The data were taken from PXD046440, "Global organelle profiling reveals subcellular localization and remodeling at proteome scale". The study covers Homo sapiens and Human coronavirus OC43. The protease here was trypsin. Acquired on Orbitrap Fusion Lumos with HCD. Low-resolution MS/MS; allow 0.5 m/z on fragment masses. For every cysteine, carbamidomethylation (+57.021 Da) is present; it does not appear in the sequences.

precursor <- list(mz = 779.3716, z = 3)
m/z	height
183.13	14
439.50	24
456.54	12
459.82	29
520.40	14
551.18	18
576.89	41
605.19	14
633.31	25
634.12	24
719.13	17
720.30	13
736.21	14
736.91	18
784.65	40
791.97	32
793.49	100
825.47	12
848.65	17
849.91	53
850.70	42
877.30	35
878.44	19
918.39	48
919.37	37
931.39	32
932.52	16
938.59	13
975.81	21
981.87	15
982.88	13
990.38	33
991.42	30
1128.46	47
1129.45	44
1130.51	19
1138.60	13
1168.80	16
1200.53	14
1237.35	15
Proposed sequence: GHIENPGDGLFAPLPTYSYCK, probability 90%
Theoretical neutral mass: 2335.0943 Da | Mass error: -0.6 ppm | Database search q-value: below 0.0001 | Residues the ladder does not order: G1-N5, P6-G9, F11-A12, P13-L14, P15-K21
Explained peaks: y7 918.39 | y9 1128.46 | b9 877.30 | b10 990.38 | y7²⁺ 459.82 | b9 isotope 878.44 | b5 551.18 | b12²⁺ 605.19